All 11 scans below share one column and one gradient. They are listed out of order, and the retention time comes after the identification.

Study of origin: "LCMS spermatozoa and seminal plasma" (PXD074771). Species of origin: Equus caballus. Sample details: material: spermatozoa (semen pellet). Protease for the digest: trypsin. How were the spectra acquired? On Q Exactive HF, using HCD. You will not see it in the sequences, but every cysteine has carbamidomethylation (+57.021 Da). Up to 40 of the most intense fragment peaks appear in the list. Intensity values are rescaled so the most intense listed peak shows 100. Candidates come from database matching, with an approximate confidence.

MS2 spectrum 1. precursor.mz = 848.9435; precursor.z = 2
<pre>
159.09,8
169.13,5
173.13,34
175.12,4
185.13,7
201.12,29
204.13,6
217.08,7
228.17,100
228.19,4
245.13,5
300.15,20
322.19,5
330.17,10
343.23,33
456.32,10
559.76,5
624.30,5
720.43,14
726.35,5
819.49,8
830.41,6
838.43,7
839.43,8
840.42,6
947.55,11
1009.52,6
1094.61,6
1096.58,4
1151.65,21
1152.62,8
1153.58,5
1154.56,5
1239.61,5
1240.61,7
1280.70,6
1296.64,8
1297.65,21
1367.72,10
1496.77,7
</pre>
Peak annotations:
m/z 343.23: y3+ +PVK
m/z 456.32: y4+ +L
m/z 720.43: y6+ +TY
m/z 819.49: y7+ +V
m/z 947.55: y8+ +Q
m/z 1094.61: y9+ +F
m/z 1151.65: y10+ +G
m/z 1280.70: y11+ +E
m/z 1367.72: y12+ +S
m/z 1496.77: y13+ +E
m/z 201.12: b2+ +SL
m/z 330.17: b3+ +E
m/z 228.17: y2-H2O+
m/z 173.13: a2+
m/z 840.42: precursor-NH3++
m/z 217.08: ES internal
Peptide candidates:
1) SLESEGFQVTYLPVK | very high
tR = 40.0 min

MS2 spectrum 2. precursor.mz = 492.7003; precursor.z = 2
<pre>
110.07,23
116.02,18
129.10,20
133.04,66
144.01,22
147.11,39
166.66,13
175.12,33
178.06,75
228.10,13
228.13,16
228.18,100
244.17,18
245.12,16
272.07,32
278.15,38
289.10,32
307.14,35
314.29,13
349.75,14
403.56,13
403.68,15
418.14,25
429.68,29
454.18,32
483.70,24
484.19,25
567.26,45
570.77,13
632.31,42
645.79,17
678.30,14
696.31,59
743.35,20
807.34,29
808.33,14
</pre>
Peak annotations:
m/z 147.11: y1+ +K
m/z 307.14: y2+ +C
m/z 454.18: y3+ +M[+15.9949]
m/z 567.26: y4+ +L
m/z 696.31: y5+ +E
m/z 289.10: b2+ +CQ
m/z 418.14: b3+ +E
m/z 129.10: y1-H2O+
m/z 632.31: y5-CH4SO+
m/z 678.30: y5-H2O+
m/z 807.34: y6-NH3+
m/z 403.68: y6-H2O++
m/z 272.07: b2-NH3+
m/z 133.04: a1+
m/z 483.70: precursor-H2O++
m/z 484.19: precursor-NH3++
Peptide candidates:
1) CQELM[+15.9949]CK | very high
tR = 9.6 min

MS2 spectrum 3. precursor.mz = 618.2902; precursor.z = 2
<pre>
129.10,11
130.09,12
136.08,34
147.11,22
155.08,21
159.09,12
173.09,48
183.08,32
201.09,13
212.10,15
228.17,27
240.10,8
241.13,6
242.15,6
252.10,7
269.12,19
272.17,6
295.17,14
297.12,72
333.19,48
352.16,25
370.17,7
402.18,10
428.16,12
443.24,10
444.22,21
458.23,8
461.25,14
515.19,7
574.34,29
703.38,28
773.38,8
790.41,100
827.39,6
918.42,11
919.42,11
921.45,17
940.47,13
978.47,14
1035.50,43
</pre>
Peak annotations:
m/z 147.11: y1+ +K
m/z 333.19: y2+ +W
m/z 461.25: y3+ +Q
m/z 574.34: y4+ +L
m/z 703.38: y5+ +E
m/z 790.41: y6+ +S
m/z 921.45: y7+ +M
m/z 978.47: y8+ +G
m/z 1035.50: y9+ +G
m/z 201.09: b2+ +EA
m/z 129.10: y1-H2O+
m/z 130.09: y1-NH3+
m/z 443.24: y3-H2O+
m/z 444.22: y3-NH3+
m/z 773.38: y6-NH3+
m/z 183.08: b2-H2O+
m/z 240.10: b3-H2O+
m/z 297.12: b4-H2O+
m/z 428.16: b5-H2O+
m/z 515.19: b6-H2O+
m/z 173.09: a2+
m/z 242.15: LQ internal
m/z 458.23: SELQ internal
m/z 159.09: W immonium
Peptide candidates:
1) EAGGMSELQWK | very high
tR = 31.9 min

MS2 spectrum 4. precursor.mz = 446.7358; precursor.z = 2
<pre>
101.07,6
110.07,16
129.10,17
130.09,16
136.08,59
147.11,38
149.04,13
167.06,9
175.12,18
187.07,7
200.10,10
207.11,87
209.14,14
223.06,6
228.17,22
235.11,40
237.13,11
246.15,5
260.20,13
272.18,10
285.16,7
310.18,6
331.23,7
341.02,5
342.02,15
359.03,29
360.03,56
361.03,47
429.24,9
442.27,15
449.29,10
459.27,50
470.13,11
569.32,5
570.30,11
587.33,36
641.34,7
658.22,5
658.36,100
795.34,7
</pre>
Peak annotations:
m/z 175.12: y1+ +R
m/z 459.27: y4+ +GIN
m/z 587.33: y5+ +Q
m/z 658.36: y6+ +A
m/z 235.11: b2+ +AY
m/z 570.30: y5-NH3+
m/z 641.34: y6-NH3+
m/z 207.11: a2+
m/z 200.10: AQ internal
m/z 101.07: Q immonium
m/z 136.08: Y immonium
Peptide candidates:
1) AYAQGINR | very high
tR = 15.1 min

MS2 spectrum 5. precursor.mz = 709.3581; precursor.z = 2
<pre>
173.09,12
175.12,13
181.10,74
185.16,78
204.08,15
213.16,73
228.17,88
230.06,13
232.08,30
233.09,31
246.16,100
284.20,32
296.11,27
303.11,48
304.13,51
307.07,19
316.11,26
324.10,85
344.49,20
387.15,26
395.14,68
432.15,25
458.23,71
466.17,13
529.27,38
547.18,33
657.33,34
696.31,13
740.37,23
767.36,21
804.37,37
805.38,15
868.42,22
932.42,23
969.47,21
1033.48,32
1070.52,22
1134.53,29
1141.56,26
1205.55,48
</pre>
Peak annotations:
m/z 175.12: y1+ +R
m/z 246.16: y2+ +A
m/z 458.23: y4+ +PD
m/z 529.27: y5+ +A
m/z 657.33: y6+ +Q
m/z 804.37: y7+ +M[+15.9949]
m/z 932.42: y8+ +Q
m/z 1033.48: y9+ +T
m/z 1134.53: y10+ +T
m/z 1205.55: y11+ +A
m/z 213.16: b2+ +VL
m/z 284.20: b3+ +A
m/z 740.37: y7-CH4SO+
m/z 868.42: y8-CH4SO+
m/z 969.47: y9-CH4SO+
m/z 1070.52: y10-CH4SO+
m/z 1141.56: y11-CH4SO+
m/z 185.16: a2+
m/z 173.09: AT internal
Peptide candidates:
1) VLATTQM[+15.9949]QAPDAR | very high
tR = 18.5 min

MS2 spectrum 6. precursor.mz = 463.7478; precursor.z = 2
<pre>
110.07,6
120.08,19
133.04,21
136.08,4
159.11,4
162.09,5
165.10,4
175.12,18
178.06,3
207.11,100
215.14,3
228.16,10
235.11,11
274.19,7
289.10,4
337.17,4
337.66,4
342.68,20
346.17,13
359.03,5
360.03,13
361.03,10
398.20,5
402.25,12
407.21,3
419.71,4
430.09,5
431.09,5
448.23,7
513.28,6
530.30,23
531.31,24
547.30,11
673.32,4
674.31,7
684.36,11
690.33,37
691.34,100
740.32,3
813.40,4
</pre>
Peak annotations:
m/z 175.12: y1+ +R
m/z 448.23: y3+ +CI
m/z 547.30: y4+ +V
m/z 684.36: y5+ +H
m/z 342.68: y5++
m/z 813.40: y6+ +E
m/z 407.21: y6++
m/z 398.20: y6-H2O++
m/z 215.14: a2+
m/z 110.07: H immonium
m/z 133.04: C(cam) immonium
Peptide candidates:
1) IEHVCIR | very high
tR = 16.0 min

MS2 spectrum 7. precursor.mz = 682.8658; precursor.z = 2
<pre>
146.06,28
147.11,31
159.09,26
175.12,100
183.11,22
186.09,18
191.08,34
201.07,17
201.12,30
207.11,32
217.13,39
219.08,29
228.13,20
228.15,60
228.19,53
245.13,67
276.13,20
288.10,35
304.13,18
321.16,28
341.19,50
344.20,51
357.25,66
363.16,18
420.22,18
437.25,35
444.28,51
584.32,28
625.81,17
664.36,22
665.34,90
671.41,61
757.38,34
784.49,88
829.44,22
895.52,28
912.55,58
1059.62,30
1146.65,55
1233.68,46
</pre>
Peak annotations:
m/z 147.11: y1+ +K
m/z 357.25: y3+ +PL
m/z 444.28: y4+ +S
m/z 671.41: y6+ +NL
m/z 784.49: y7+ +L
m/z 912.55: y8+ +Q
m/z 1059.62: y9+ +F
m/z 1146.65: y10+ +S
m/z 1233.68: y11+ +S
m/z 219.08: b2+ +MS
m/z 895.52: y8-NH3+
m/z 201.07: b2-H2O+
m/z 288.10: b3-H2O+
m/z 191.08: a2+
Peptide candidates:
1) MSSFQLNLSPLK | very high
tR = 39.8 min

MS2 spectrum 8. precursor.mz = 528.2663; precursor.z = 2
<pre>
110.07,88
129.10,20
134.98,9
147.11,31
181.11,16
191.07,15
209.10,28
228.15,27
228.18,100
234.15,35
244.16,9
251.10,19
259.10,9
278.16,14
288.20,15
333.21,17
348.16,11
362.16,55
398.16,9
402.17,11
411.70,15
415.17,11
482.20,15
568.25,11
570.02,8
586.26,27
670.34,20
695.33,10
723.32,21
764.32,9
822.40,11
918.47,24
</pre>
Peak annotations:
m/z 147.11: y1+ +K
m/z 234.15: y2+ +S
m/z 333.21: y3+ +V
m/z 918.47: y8+
m/z 209.10: b2+ +HA
m/z 586.26: b5+ +ETF
m/z 723.32: b6+ +H
m/z 362.16: b6++
m/z 822.40: b7+ +V
m/z 411.70: b7++
m/z 129.10: y1-H2O+
m/z 568.25: b5-H2O+
m/z 181.11: a2+
m/z 695.33: a6+
m/z 110.07: H immonium
Peptide candidates:
1) HAETFHVSK | very high
tR = 8.0 min

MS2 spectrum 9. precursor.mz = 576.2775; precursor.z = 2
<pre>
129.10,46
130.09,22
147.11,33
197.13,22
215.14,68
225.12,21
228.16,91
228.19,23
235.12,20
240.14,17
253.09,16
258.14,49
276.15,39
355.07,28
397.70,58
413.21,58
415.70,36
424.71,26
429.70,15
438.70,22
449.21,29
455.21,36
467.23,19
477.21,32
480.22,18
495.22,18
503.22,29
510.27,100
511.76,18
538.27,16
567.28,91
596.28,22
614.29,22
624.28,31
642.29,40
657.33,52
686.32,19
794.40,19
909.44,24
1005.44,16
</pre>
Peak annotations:
m/z 147.11: y1+ +K
m/z 276.15: y2+ +E
m/z 413.21: y3+ +H
m/z 510.27: y4+ +P
m/z 657.33: y5+ +F
m/z 794.40: y6+ +H
m/z 397.70: y6++
m/z 455.21: y7++ +D
m/z 511.76: y8++ +L
m/z 495.22: b4+
m/z 642.29: b5+ +F
m/z 438.70: b7++ +PH
m/z 1005.44: b8+ +E
m/z 503.22: b8++
m/z 129.10: y1-H2O+
m/z 130.09: y1-NH3+
m/z 258.14: y2-H2O+
m/z 225.12: b2-H2O+
m/z 477.21: b4-H2O+
m/z 624.28: b5-H2O+
m/z 429.70: b7-H2O++
m/z 215.14: a2+
m/z 467.23: a4+
m/z 614.29: a5+
m/z 567.28: precursor-H2O++
m/z 235.12: PH internal
m/z 253.09: DH internal
Peptide candidates:
1) ELDHFPHEK | very high
tR = 16.0 min

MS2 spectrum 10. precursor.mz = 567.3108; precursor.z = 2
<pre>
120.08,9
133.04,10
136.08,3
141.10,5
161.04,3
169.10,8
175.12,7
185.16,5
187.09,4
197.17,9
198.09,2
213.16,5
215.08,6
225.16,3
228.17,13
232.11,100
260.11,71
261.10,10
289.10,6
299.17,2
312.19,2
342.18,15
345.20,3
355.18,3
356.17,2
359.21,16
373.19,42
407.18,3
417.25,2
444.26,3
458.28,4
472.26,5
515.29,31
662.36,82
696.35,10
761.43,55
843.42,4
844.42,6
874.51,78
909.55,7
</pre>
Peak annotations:
m/z 175.12: y1+ +R
m/z 359.21: y3+ +PS
m/z 515.29: y5+ +GV
m/z 662.36: y6+ +F
m/z 761.43: y7+ +V
m/z 874.51: y8+ +L
m/z 260.11: b2+ +CV
m/z 373.19: b3+ +L
m/z 472.26: b4+ +V
m/z 342.18: y3-NH3+
m/z 355.18: b3-H2O+
m/z 133.04: a1+
m/z 232.11: a2+
m/z 345.20: a3+
m/z 444.26: a4+
m/z 185.16: VL-CO internal
m/z 213.16: VL internal
m/z 417.25: LVFG internal
m/z 120.08: F immonium
Peptide candidates:
1) CVLVFGVPSR | very high
tR = 36.2 min

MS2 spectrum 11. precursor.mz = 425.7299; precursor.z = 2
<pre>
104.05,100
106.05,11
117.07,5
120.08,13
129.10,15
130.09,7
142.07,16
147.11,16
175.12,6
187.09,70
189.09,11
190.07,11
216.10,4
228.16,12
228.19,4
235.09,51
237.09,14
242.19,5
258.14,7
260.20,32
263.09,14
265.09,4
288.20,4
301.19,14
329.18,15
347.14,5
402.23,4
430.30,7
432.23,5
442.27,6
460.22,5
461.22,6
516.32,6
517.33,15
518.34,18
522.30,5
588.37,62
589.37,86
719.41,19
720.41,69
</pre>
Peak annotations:
m/z 147.11: y1+ +K
m/z 260.20: y2+ +L
m/z 430.30: y4+ +GI
m/z 517.33: y5+ +S
m/z 588.37: y6+ +A
m/z 719.41: y7+ +M
m/z 263.09: b2+ +MM
m/z 129.10: y1-H2O+
m/z 130.09: y1-NH3+
m/z 242.19: y2-H2O+
m/z 235.09: a2+
m/z 216.10: ASG internal
m/z 258.14: SGI internal
m/z 329.18: ASGI internal
m/z 347.14: MASG internal
m/z 104.05: M immonium
Peptide candidates:
1) MMASGILK | very high
tR = 26.9 min